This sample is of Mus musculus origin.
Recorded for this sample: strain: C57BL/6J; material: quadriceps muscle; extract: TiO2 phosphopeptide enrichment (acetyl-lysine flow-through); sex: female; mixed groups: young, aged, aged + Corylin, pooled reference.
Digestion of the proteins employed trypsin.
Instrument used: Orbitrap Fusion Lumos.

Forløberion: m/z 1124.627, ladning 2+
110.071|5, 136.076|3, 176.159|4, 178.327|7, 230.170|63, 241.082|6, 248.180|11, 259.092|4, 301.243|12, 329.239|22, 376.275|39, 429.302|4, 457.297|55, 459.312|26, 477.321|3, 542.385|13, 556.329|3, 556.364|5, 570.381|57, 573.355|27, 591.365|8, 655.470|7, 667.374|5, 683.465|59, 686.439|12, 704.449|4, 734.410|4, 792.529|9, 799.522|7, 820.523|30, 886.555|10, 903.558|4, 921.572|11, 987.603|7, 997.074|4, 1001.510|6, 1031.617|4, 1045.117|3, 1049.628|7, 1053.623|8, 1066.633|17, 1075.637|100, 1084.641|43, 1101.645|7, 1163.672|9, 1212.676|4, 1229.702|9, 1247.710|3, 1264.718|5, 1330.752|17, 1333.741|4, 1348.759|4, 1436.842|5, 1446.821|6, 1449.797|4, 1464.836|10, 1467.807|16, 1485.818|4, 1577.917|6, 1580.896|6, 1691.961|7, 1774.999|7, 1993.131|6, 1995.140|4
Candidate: [TMT6plex]-VQLLHTQNTSLINT[Phospho]K[TMT6plex]
Confidence in the match: 99%
Next best: -
Monoisotopic mass: 2247.2394 Da; Explained intensity: 81%; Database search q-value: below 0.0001
Ions assigned: y1 at 376.28, b1 at 329.24, b2 at 457.30, b3 at 570.38, b4 at 683.47, b5 at 820.52, b6 at 921.57, b7 at 1049.63, b8 at 1163.67, b9 at 1264.72, b11 at 1464.84, b12 at 1577.92, b13 at 1691.96, y2-H3PO4 at 459.31, y3-H3PO4 at 573.36, y4-H3PO4 at 686.44, y5-H3PO4 at 799.52, y6-H3PO4 at 886.56, y7-H3PO4 at 987.60, y8-H3PO4 at 1101.65, y9-H3PO4 at 1229.70, y10-H3PO4 at 1330.75, y11-H3PO4 at 1467.81, y11-H3PO4^2 at 734.41, y12-H3PO4 at 1580.90, b6-H2O at 903.56, b7-H2O at 1031.62, b10-H2O at 1333.74, b10-H2O^2 at 667.37, b11-H2O at 1446.82, b14-H3PO4 at 1775.00, a1 at 301.24, a2 at 429.30, a3 at 542.39, a4 at 655.47, a5 at 792.53, a11 at 1436.84, p-H3PO4^2 at 1075.64, Imm-H at 110.07, tag ion at 230.17